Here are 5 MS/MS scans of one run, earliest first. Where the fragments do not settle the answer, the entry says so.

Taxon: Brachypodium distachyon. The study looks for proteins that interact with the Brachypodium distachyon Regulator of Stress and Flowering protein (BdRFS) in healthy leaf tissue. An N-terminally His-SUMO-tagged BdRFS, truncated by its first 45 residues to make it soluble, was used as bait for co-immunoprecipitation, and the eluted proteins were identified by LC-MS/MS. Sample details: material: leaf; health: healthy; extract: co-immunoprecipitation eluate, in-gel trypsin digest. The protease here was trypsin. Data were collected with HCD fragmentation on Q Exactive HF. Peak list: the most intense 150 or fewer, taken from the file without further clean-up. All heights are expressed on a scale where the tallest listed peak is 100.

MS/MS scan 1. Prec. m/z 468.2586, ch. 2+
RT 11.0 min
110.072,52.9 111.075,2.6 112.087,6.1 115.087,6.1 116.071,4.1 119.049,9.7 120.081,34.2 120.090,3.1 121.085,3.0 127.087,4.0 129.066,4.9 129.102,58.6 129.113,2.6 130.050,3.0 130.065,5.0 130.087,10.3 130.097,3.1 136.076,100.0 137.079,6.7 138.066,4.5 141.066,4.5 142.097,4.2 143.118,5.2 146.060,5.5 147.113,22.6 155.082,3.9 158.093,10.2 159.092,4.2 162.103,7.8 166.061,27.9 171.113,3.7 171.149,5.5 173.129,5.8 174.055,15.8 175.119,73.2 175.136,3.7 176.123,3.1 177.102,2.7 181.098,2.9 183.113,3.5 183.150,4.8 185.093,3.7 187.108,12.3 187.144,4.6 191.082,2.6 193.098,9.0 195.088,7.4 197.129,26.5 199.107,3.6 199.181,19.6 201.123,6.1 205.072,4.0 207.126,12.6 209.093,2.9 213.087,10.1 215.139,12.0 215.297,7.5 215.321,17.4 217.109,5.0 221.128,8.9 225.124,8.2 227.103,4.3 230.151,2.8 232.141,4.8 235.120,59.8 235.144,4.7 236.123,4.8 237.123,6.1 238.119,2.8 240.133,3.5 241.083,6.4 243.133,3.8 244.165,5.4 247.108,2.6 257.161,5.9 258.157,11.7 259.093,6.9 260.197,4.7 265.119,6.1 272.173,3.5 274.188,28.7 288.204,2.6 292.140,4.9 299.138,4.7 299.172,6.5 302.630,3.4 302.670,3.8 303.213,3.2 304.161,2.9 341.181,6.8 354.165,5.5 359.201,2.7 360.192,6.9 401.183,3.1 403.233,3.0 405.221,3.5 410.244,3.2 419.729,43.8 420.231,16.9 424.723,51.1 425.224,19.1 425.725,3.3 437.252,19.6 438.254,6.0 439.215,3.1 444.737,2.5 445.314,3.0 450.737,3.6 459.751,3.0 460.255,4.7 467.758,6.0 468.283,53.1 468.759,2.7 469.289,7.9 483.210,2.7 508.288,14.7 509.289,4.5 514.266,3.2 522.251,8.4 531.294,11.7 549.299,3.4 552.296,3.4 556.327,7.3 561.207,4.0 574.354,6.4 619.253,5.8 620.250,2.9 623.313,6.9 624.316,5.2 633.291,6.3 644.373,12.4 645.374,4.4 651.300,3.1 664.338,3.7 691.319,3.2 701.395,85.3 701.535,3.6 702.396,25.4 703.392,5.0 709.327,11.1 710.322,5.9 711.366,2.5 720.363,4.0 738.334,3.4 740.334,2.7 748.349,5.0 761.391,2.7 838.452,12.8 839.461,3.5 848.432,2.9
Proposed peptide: PHGIQVER
Confidence in the match: 95%
Bonds covered: 7 of 7
Labelled peaks:
- Imm-H, 110.072
- Imm-H 13C, 111.075
- Imm-R-NH3, 112.087
- Imm-R, 129.113
- y_1-NH3, 158.093
- y_1, 175.119
- y_1 13C, 176.123
- a_2, 207.126
- b_2-H2O, 217.109
- b_2, 235.120
- b_2 13C, 236.123
- b_3, 292.140
- internal GIQ, 299.172
- y_2, 304.161
- y_3, 403.233
- b_4, 405.221
- y_7^2, 419.729
- y_7^2 13C, 420.231
- parent-NH3^2, 459.751
- y_4-NH3, 514.266
- y_4, 531.294
- y_5, 644.373
- y_5 13C, 645.374
- y_6, 701.395
- y_6 13C, 702.396
- b_7, 761.391
- y_7, 838.452
- y_7 13C, 839.461

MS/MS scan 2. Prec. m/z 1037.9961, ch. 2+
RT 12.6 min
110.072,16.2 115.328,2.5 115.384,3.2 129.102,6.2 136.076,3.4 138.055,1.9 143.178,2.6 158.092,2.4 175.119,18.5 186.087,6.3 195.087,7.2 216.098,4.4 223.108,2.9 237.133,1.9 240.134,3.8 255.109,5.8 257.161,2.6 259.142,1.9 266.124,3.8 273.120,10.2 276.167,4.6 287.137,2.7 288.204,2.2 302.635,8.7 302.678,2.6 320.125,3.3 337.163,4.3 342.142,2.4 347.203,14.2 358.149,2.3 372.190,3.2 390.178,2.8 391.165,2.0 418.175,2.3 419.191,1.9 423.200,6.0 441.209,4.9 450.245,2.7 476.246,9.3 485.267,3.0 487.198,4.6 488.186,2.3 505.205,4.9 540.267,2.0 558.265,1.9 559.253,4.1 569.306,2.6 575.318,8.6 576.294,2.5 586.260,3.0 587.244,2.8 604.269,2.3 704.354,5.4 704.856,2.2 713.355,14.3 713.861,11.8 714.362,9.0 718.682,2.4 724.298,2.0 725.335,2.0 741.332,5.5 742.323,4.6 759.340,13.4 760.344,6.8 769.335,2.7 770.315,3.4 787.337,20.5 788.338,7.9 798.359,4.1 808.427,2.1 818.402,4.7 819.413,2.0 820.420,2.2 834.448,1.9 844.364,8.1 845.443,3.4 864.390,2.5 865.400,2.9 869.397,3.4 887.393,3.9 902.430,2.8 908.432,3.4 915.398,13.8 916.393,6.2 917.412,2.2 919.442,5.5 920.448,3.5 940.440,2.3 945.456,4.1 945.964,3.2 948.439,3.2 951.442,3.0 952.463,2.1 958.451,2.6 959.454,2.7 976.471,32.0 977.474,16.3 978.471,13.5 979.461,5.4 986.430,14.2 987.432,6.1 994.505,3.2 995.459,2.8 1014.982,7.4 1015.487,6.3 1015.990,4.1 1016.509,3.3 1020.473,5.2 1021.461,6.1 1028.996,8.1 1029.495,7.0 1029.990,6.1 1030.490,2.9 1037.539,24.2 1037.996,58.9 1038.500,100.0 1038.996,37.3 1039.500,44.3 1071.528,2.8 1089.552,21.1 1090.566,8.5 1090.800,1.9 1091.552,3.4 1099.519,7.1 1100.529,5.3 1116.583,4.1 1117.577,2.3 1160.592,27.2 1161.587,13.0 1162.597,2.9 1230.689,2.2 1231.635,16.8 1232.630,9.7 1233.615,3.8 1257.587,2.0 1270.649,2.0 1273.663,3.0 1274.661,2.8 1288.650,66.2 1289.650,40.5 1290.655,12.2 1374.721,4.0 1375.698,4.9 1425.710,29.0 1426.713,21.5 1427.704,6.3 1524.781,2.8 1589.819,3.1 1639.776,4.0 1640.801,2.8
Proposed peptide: ANSYS[Formyl]VHGAALGTNEVEATR
Confidence in the match: 85%
Bonds covered: 17 of 19 | Source protein: transketolase (LOC100837200, I1H1V5)
Labelled peaks:
- Imm-H, 110.072
- Imm-Y, 136.076
- a_2, 158.092
- y_1, 175.119
- b_2, 186.087
- internal HG, 195.087
- internal TN, 216.098
- internal VH, 237.133
- b_3-H2O, 255.109
- y_2-NH3, 259.142
- internal HGA, 266.124
- b_3, 273.120
- y_2, 276.167
- internal HGAA, 337.163
- y_3, 347.203
- b_4-H2O, 418.175
- y_4, 476.246
- y_5, 575.318
- y_6, 704.354
- y_14^2, 713.355
- y_14^2 13C, 713.861
- y_14^2 13C2, 714.362
- b_15-NH3^2, 742.323
- a_7, 759.340
- a_7 13C, 760.344
- b_7-H2O, 769.335
- b_7-NH3, 770.315
- b_7, 787.337
- b_7 13C, 788.338
- y_7, 818.402
- b_8, 844.364
- y_8-NH3, 902.430
- b_9, 915.398
- b_9 13C, 916.393
- y_8, 919.442
- y_8 13C, 920.448
- y_18^2, 945.456
- y_18^2 13C, 945.964
- y_9-H2O, 958.451
- y_9-NH3, 959.454
- y_9, 976.471
- y_9 13C, 977.474
- y_9 13C2, 978.471
- b_10, 986.430
- b_10 13C, 987.432
- parent-H2O^2, 1028.996
- parent-H2O^2 13C, 1029.495
- parent-H2O^2 13C2, 1029.990
- parent-H2O^2 13C3, 1030.490
- parent^2, 1037.996
- parent^2 13C, 1038.500
- parent^2 13C2, 1038.996
- parent^2 13C3, 1039.500
- a_11, 1071.528
- y_10, 1089.552
- b_11, 1099.519
- b_11 13C, 1100.529
- y_11, 1160.592
- y_11 13C, 1161.587
- y_11 13C2, 1162.597
- y_12, 1231.635
- y_12 13C, 1232.630
- b_13, 1257.587
- y_13-H2O, 1270.649
- y_13, 1288.650
- y_13 13C, 1289.650
- y_13 13C2, 1290.655
- y_14, 1425.710
- y_14 13C, 1426.713
- y_14 13C2, 1427.704
- y_15, 1524.781

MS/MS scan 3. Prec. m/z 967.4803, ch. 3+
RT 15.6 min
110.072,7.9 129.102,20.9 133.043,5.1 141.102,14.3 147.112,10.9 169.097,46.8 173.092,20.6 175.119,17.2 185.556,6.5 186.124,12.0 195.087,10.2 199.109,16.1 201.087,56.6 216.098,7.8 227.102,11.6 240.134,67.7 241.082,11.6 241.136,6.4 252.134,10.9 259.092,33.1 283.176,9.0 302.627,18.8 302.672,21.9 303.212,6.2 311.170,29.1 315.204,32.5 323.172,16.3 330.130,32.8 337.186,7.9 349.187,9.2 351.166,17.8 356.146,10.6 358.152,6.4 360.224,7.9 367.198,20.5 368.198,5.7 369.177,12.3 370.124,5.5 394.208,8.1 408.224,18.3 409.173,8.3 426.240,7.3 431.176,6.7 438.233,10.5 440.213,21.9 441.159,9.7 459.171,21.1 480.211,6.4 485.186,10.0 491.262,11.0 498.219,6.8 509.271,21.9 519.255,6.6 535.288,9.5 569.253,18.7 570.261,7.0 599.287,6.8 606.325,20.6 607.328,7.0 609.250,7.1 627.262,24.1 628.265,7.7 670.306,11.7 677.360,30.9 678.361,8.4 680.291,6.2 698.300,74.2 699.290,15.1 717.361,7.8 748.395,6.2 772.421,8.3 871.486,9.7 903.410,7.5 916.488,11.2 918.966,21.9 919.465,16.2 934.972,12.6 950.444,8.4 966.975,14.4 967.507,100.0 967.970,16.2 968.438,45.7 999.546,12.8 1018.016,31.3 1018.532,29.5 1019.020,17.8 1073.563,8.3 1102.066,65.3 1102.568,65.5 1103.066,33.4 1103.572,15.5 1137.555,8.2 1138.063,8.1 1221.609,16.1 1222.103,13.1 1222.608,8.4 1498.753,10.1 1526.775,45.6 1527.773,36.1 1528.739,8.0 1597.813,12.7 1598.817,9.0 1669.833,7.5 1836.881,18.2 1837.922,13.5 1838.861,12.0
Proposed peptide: AEEEPAAPAPTPAAAPETAEGAVAT[Formyl]KEPAK
Confidence in the match: 40%
Labelled peaks:
- y_1-H2O, 129.102
- y_1, 147.112
- a_2, 173.092
- b_2, 201.087
- internal PAA, 240.134
- internal PAA 13C, 241.136
- internal AAPA, 311.170
- y_3, 315.204
- b_3, 330.130
- internal PAAP, 337.186
- internal EEP, 356.146
- internal PAPT, 367.198
- internal PAPT 13C, 368.198
- internal EPAA, 369.177
- internal PAAPA, 408.224
- y_4-H2O, 426.240
- a_4, 431.176
- internal PTPAA, 438.233
- b_4-H2O, 441.159
- b_4, 459.171
- internal EEEP, 485.186
- internal PTPAAA, 509.271
- internal PAPTPA, 535.288
- b_6-H2O, 609.250
- b_6, 627.262
- b_6 13C, 628.265
- a_7, 670.306
- b_7-H2O, 680.291
- b_7, 698.300
- y_7, 772.421
- y_8, 871.486
- y_19^2, 918.966
- y_19^2 13C, 919.465
- y_10, 999.546
- y_21^2, 1018.016
- y_23^2, 1102.066
- y_23^2 13C, 1102.568
- y_23^2 13C2, 1103.066
- y_23^2 13C3, 1103.572
- y_15, 1526.775
- y_15 13C, 1527.773
- y_16, 1597.813
- y_16 13C, 1598.817

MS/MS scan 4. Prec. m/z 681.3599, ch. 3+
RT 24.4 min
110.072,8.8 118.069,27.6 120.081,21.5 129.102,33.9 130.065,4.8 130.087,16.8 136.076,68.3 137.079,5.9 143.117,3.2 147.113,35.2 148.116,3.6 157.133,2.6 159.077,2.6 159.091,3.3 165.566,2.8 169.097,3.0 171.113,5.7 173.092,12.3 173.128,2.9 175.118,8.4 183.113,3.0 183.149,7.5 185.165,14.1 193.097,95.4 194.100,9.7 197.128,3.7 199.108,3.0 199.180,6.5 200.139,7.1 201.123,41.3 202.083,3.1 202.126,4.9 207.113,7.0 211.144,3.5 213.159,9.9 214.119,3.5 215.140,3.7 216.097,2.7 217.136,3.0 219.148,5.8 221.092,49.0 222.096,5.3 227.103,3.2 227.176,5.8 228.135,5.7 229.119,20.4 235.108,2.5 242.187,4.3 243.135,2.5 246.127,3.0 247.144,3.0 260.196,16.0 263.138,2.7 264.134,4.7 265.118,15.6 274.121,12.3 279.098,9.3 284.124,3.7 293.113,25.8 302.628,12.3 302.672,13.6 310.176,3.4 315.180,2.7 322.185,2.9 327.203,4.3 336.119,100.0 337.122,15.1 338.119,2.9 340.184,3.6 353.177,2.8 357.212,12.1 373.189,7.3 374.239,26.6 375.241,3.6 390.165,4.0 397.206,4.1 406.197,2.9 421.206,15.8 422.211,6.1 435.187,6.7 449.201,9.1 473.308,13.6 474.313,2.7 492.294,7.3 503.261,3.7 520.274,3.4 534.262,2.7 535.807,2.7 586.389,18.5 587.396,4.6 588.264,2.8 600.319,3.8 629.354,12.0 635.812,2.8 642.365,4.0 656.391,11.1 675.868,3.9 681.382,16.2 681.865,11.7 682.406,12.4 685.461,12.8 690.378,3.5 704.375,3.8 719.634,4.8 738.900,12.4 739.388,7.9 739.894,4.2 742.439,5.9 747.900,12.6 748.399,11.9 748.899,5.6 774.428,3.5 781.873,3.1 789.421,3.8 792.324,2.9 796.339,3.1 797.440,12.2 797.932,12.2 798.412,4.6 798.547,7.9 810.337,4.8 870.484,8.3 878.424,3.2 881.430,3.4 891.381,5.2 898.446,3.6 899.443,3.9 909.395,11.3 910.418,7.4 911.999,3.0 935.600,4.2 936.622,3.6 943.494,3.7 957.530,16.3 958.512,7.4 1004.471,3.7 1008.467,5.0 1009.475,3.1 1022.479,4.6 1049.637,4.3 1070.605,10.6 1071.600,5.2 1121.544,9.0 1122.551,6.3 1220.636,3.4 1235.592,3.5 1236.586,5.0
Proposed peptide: GYDIVSGGT[Formyl]DNHLVLVNLK
Confidence in the match: 60%
Could also be: GYDIVS[Formyl]GGTDNHLVLVNLK, probability 25%
Source protein: Serine hydroxymethyltransferase (LOC100843106, I1GNI8)
Labelled peaks under the best match:
- Imm-H, 110.072
- y_1-H2O, 129.102
- y_1-NH3, 130.087
- Imm-Y, 136.076
- Imm-Y 13C, 137.079
- y_1, 147.113
- y_1 13C, 148.116
- internal IV-CO, 185.165
- a_2, 193.097
- a_2 13C, 194.100
- internal NL-CO, 200.139
- internal DI-CO, 201.123
- internal SGG, 202.083
- internal DI-CO 13C, 202.126
- internal IV, 213.159
- internal VN, 214.119
- b_2, 221.092
- b_2 13C, 222.096
- internal NL, 228.135
- internal DI, 229.119
- y_2-H2O, 242.187
- y_2, 260.196
- internal YD, 279.098
- internal LVN, 327.203
- b_3, 336.119
- b_3 13C, 337.122
- y_3-NH3, 357.212
- y_3, 374.239
- y_3 13C, 375.241
- a_4, 421.206
- a_4 13C, 422.211
- b_4, 449.201
- y_4, 473.308
- y_4 13C, 474.313
- y_5, 586.389
- y_5 13C, 587.396
- y_12^2, 675.868
- y_6, 685.461
- y_13^2, 704.375
- y_14-H2O^2, 738.900
- y_14-NH3^2, 739.388
- y_14-NH3^2 13C, 739.894
- y_14^2, 747.900
- y_14^2 13C, 748.399
- y_14^2 13C2, 748.899
- y_15^2, 797.440
- y_7, 798.547
- y_8, 935.600
- y_9, 1049.637

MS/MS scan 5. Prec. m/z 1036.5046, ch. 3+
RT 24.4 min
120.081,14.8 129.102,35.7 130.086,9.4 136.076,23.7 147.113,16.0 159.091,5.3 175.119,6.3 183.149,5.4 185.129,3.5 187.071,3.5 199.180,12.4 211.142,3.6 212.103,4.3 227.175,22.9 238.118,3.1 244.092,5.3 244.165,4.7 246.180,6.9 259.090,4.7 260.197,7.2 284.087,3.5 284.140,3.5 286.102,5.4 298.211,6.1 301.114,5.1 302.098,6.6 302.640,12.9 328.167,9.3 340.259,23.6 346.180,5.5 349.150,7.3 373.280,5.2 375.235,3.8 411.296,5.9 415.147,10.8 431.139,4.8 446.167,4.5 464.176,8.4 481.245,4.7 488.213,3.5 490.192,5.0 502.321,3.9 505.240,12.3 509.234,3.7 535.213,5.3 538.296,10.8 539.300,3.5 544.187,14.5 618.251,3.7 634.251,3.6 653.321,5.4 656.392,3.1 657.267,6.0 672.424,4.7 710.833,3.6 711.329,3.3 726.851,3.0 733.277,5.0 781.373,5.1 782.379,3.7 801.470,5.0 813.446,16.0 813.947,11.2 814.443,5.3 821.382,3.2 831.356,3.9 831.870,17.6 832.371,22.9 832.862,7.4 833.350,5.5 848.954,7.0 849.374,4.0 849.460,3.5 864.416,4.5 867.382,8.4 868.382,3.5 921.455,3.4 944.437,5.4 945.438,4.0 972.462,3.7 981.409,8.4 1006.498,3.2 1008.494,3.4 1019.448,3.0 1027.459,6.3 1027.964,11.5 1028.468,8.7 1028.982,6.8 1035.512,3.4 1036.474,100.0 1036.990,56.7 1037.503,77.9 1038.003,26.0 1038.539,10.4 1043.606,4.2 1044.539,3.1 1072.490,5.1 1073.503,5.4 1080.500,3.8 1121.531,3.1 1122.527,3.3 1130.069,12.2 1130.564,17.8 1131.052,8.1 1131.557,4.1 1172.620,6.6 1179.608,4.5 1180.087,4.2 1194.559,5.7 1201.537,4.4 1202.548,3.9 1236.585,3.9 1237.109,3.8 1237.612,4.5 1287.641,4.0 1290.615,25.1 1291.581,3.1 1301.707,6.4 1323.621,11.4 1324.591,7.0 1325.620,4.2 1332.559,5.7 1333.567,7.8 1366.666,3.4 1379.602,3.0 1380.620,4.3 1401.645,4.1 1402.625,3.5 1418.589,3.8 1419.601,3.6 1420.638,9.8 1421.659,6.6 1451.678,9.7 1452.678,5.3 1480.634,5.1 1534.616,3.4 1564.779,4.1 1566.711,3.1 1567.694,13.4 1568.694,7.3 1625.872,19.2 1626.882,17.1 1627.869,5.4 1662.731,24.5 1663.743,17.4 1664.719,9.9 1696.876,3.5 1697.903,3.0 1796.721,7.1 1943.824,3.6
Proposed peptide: YGQDATNVGDEGGFAPNIQ[Deamidated]ENKEGLELLK
Confidence in the match: 75%
Could also be: YGQDATNVGDEGGFAPN[Deamidated]IQENKEGLELLK, probability 15%; YGQDATNVGDEGGFAPNIQEN[Deamidated]KEGLELLK, probability 5%
Labelled peaks under the best match:
- Imm-F, 120.081
- y_1-H2O, 129.102
- y_1-NH3, 130.086
- Imm-Y, 136.076
- y_1, 147.113
- internal EGG, 244.092
- y_2, 260.197
- internal GDE-H2O, 284.087
- internal GQD, 301.114
- internal GDE, 302.098
- b_3, 349.150
- y_3, 373.280
- b_4-H2O, 446.167
- b_4, 464.176
- y_4, 502.321
- b_5, 535.213
- b_6-H2O, 618.251
- y_6, 672.424
- b_7-NH3, 733.277
- y_7, 801.470
- y_14^2, 813.446
- y_14^2 13C, 813.947
- y_14^2 13C2, 814.443
- a_8, 821.382
- b_8-H2O, 831.356
- y_15^2, 848.954
- b_8, 849.374
- y_15^2 13C, 849.460
- y_9, 1043.606
- y_21^2, 1130.069
- y_21^2 13C, 1130.564
- y_11, 1301.707
- y_14, 1625.872
- y_14 13C, 1626.882